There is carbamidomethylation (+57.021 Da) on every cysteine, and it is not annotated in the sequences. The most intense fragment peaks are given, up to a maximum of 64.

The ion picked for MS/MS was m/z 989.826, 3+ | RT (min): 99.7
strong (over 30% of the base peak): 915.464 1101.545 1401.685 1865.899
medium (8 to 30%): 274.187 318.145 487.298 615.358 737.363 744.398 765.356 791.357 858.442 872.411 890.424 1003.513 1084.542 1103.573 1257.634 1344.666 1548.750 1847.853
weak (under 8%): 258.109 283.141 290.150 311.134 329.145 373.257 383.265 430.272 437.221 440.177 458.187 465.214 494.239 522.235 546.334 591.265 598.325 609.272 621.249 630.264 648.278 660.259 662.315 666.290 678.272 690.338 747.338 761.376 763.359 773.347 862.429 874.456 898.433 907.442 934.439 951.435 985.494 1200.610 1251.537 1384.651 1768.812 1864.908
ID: EAGAEYGLVLVPGYFGSGVWGNEQGGVVR (confident)
Modifications: none
Calculated mass: 2966.4563 Da
Share of listed intensity explained: 77%
Backbone bonds with an ion: 23 of 28
Measured neutral mass: 2966.456 Da
Residues the ladder does not order: E1-G3, P12-Y14, V28-R29
Labelled peaks: 258.109 -> b3 | 274.187 -> y2 | 311.134 -> b4-H2O | 318.145 -> int PGY | 329.145 -> b4 | 373.257 -> y3 | 383.265 -> int GLVL | 430.272 -> y4 | 440.177 -> b5-H2O | 458.187 -> b5 | 465.214 -> int PGYF | 487.298 -> y5 | 522.235 -> int PGYFG | 598.325 -> y6-NH3 | 615.358 -> y6 | 621.249 -> b6 | 660.259 -> b7-H2O | 678.272 -> b7 | 744.398 -> y7 | 763.359 -> a8 | 773.347 -> b8-H2O | 791.357 -> b8 | 858.442 -> y8 | 862.429 -> a9 | 872.411 -> b9-H2O | 890.424 -> b9 | 898.433 -> y9-NH3 | 915.464 -> y9 | 985.494 -> b10-H2O | 1003.513 -> b10 | 1101.545 -> y10 | 1200.610 -> y11 | 1257.634 -> y12 | 1344.666 -> y13 | 1384.651 -> y14-NH3 | 1401.685 -> y14 | 1548.750 -> y15 | 1865.899 -> y18

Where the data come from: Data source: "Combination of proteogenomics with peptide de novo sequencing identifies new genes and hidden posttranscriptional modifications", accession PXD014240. Source species: Sordaria macrospora. Sample conditions: strain: R19027 (wild type); genotype: wild type; genome: PRJNA391581; material: mycelium; time: 7 days; medium: BMM liquid medium; method: trypsin digestion, pH 8. Enzymatic digestion was performed using trypsin.